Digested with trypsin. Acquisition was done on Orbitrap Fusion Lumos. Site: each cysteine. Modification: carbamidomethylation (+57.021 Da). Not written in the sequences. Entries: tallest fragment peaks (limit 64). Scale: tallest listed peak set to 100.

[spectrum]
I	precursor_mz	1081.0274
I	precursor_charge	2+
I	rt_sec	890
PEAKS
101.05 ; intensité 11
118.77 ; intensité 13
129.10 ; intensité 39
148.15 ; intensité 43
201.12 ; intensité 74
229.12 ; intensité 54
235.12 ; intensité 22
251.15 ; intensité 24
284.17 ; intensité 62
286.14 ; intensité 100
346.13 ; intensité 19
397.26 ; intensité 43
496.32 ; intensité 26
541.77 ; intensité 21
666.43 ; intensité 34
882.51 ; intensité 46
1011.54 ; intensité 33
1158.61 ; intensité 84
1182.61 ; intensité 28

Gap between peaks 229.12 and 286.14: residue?
With a residue mass of 57.02, glycine (G) matches the gap of 57.02.

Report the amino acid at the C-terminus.
Lysine [K].

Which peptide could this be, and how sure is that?
DLGVDETCLFESEGLVLHK, high

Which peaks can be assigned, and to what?
129.10 y1-H2O+, 201.12 a2+, 229.12 b2+, 251.15 internal LH, 284.17 y2+, 286.14 b3+, 346.13 internal DET, 397.26 y3+, 496.32 y4+, 666.43 y6+, 882.51 y8+, 1011.54 y9+, 1158.61 y10+

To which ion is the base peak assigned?
m/z 286.14 is assigned as b3+, that is, the first 3 residues (DLG), charge 1+.